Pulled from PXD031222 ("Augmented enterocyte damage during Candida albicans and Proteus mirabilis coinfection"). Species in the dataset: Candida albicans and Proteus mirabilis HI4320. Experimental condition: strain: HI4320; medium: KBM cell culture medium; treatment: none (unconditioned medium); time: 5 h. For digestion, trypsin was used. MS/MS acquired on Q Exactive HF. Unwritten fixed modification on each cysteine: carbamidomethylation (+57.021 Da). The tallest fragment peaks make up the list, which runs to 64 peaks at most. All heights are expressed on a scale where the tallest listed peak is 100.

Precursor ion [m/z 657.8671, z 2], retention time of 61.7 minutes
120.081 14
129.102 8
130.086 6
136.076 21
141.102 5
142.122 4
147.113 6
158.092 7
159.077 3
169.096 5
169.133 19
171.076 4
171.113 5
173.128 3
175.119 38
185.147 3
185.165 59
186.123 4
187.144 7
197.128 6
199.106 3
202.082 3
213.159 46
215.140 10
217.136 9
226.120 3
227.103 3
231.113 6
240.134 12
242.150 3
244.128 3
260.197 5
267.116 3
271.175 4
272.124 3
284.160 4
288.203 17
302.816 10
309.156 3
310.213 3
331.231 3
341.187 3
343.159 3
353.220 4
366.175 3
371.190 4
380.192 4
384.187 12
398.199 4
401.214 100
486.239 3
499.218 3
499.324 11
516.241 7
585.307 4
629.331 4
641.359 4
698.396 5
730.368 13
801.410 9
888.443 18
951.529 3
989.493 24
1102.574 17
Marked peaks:
y1-NH3	158.092
internal SA	159.077
y1	175.119
a2	185.165
internal IT-CO	187.144
internal IT-H2O	197.128
internal PE-CO	199.106
b2	213.159
internal IT	215.140
internal PE	227.103
y3-NH3	384.187
y3	401.214
y9-H2O(2+)	486.239
y4-NH3	499.218
y4	516.241
y5	629.331
y6	730.368
y7	801.410
y8	888.443
y9	989.493
y10	1102.574
Ranking:
1) VIITSATIDPER [0.99]
Calculated mass: 1313.7191 Da
Bonds covered: 9 of 11
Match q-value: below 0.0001
Protein's organism: Proteus mirabilis
Neutral mass: 1313.720 Da
Order taken from the database: V1-I2, P10-E11